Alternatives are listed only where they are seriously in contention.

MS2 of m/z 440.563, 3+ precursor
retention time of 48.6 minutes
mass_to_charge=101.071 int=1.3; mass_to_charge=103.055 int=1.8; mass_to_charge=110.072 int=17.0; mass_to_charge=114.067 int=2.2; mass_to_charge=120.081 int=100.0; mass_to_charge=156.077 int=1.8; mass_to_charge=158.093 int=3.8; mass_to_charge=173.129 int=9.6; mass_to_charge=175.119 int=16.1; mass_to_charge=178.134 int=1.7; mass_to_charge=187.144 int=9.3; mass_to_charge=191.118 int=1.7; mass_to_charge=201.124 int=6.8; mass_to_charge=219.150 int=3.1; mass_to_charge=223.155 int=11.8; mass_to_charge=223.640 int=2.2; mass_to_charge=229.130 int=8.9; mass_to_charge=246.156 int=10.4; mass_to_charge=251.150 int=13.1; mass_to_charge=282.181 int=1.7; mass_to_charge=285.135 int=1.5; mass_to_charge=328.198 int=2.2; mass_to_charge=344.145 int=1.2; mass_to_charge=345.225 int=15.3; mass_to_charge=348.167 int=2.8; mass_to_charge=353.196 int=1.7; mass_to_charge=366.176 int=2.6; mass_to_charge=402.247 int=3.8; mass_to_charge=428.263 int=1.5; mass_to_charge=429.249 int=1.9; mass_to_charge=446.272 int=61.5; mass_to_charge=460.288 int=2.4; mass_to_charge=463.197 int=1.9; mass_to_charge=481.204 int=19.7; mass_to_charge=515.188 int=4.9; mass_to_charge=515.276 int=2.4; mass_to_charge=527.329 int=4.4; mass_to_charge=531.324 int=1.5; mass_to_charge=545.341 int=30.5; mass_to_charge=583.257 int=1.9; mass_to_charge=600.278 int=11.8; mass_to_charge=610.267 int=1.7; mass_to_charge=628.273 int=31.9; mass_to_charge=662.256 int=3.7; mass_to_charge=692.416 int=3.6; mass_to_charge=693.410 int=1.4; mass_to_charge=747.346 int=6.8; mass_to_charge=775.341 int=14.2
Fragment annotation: 175.119 = y1, 246.156 = y2, 345.225 = y3, 446.272 = y4, 223.640 = y4²⁺, 545.341 = y5, 692.416 = y6, 251.150 = b2, 366.176 = b3, 481.204 = b4, 628.273 = b5, 775.341 = b6, 158.093 = y1-NH3, 229.130 = y2-NH3, 328.198 = y3-NH3, 428.263 = y4-H2O, 429.249 = y4-NH3, 527.329 = y5-H2O, 348.167 = b3-H2O, 463.197 = b4-H2O, 610.267 = b5-H2O, 223.155 = a2, 600.278 = a5, 747.346 = a6, 173.129 = int VT-CO, 201.124 = int VT, 344.145 = int IDD, 110.072 = Imm-H, 120.081 = Imm-F
Proposed peptides:
1. HIDDFFVTVAR, probability 0.99
Chemical formula: C61H90N16O17; Monoisotopic mass: 1318.6670 Da; Matched intensity: 89%; Backbone bonds with an ion: 9 of 10; Protein match: Transcriptional regulatory protein (FRAAL0653, Q0RSX7); Location: 132-142

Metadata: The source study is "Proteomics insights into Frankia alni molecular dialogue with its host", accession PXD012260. Sampled organism(s): Frankia alni ACN14a. Recorded for this sample: strain: ACN14a. Digestion protease: trypsin. Instrument of acquisition: Q Exactive.